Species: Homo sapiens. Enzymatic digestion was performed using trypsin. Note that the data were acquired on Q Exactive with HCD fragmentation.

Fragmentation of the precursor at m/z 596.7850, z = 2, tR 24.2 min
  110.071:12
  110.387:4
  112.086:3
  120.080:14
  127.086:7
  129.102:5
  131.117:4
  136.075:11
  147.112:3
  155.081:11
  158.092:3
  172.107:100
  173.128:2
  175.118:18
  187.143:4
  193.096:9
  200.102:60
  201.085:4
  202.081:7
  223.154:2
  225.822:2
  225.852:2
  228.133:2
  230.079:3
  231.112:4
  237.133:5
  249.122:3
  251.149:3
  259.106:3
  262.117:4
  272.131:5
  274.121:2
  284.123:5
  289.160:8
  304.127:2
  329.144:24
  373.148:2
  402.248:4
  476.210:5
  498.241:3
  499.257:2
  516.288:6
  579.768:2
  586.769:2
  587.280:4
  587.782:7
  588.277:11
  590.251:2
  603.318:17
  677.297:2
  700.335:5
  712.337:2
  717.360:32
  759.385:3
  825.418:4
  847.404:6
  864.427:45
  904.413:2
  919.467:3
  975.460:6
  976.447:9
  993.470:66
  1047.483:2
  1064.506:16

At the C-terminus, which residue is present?
R, that is, arginine.

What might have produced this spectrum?
(cam)-AAEFNSNLNR
Match confidence: high

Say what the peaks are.
immonium R-NH3 = 112.086, immonium F = 120.080, y1-NH3 = 158.092, a2 = 172.107, y1 = 175.118, b2 = 200.102, AE internal = 201.085, NS internal = 202.081, NL internal = 228.133, FN internal = 262.117, y2-NH3 = 272.131, y2 = 289.160, b3 = 329.144, y3 = 402.248, b4 = 476.210, y4-NH3 = 499.257, y4 = 516.288, parent-H2O²⁺ = 587.782, parent-NH3²⁺ = 588.277, b5 = 590.251, y5 = 603.318, y6-NH3 = 700.335, y6 = 717.360, y7-NH3 = 847.404, y7 = 864.427, b8 = 904.413, y8-H2O = 975.460, y8-NH3 = 976.447, y8 = 993.470, y9-NH3 = 1047.483, y9 = 1064.506

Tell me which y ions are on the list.
y1, y2, y3, y4, y5, y6, y7, y8 and y9.

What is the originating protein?
PHD finger protein 10 (PHF10, Q8WUB8), residues 207 to 216.